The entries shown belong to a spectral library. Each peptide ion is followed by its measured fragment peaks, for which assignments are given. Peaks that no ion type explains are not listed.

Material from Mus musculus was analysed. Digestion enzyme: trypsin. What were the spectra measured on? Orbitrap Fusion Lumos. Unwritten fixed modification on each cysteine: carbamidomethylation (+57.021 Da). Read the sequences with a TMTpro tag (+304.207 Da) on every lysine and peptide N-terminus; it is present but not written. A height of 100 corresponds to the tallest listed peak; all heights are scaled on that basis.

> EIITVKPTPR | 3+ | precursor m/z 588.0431
1216.782/44 (y8 isotope),1215.776/40 (y8),1102.687/61 (y7),1001.644/25 (y6),902.586/28 (y5),860.545/20 (b5),
761.475/38 (b4),660.427/44 (b3),646.932/31 (b6 2+),547.343/79 (b2),470.273/70 (y4),434.259/100 (b1),
305.216/100 (intact tag),272.173/42 (y2),255.147/69 (y2-NH3),175.120/48 (y1)
Confidence in the match: 99%